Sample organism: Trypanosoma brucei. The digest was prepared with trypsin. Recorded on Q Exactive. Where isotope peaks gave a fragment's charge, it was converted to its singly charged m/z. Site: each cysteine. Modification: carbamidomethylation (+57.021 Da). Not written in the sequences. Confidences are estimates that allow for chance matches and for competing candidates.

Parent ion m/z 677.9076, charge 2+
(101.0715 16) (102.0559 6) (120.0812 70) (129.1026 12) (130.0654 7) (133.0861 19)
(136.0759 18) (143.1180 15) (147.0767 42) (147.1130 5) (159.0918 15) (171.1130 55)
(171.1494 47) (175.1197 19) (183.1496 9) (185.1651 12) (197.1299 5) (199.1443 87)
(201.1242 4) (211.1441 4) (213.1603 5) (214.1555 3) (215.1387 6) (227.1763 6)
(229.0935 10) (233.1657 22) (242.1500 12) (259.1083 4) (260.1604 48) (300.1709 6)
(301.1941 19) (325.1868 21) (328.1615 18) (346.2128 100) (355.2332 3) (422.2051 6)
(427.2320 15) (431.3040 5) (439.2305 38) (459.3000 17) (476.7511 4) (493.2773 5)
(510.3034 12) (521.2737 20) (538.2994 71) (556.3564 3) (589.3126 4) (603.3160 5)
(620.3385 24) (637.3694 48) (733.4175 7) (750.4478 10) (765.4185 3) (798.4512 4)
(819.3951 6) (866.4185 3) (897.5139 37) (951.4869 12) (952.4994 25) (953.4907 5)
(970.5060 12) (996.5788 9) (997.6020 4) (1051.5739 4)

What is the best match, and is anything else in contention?
- VVFIPINNVVLGA, high

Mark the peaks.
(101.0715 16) [?] (102.0559 6) [?] (120.0812 70) [Imm-F] (129.1026 12) [?] (130.0654 7) [?] (133.0861 19) [?]
(136.0759 18) [?] (143.1180 15) [?] (147.0767 42) [y2] (147.1130 5) [?] (159.0918 15) [?] (171.1130 55) [?]
(171.1494 47) [a2] (175.1197 19) [?] (183.1496 9) [?] (185.1651 12) [?] (197.1299 5) [?] (199.1443 87) [b2]
(201.1242 4) [?] (211.1441 4) [?] (213.1603 5) [?] (214.1555 3) [?] (215.1387 6) [?] (227.1763 6) [?]
(229.0935 10) [?] (233.1657 22) [?] (242.1500 12) [y3-H2O] (259.1083 4) [?] (260.1604 48) [y3] (300.1709 6) [?]
(301.1941 19) [?] (325.1868 21) [int(PIN)] (328.1615 18) [int(NNV)] (346.2128 100) [b3] (355.2332 3) [?] (422.2051 6) [?]
(427.2320 15) [int(NNVV)] (431.3040 5) [a4] (439.2305 38) [int(PINN)] (459.3000 17) [b4] (476.7511 4) [?] (493.2773 5) [?]
(510.3034 12) [?] (521.2737 20) [?] (538.2994 71) [int(PINNV)] (556.3564 3) [b5] (589.3126 4) [?] (603.3160 5) [?]
(620.3385 24) [?] (637.3694 48) [int(PINNVV)] (733.4175 7) [?] (750.4478 10) [?] (765.4185 3) [?] (798.4512 4) [?]
(819.3951 6) [?] (866.4185 3) [?] (897.5139 37) [b8] (951.4869 12) [?] (952.4994 25) [?] (953.4907 5) [?]
(970.5060 12) [?] (996.5788 9) [b9] (997.6020 4) [?] (1051.5739 4) [?]

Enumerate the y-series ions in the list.
y2 and y3.

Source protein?
Protein transport protein Sec61 gamma subunit, putative (Tb03.27F10.420, Q57WX9), residues 57 to 69.

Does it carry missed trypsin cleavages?
None were missed.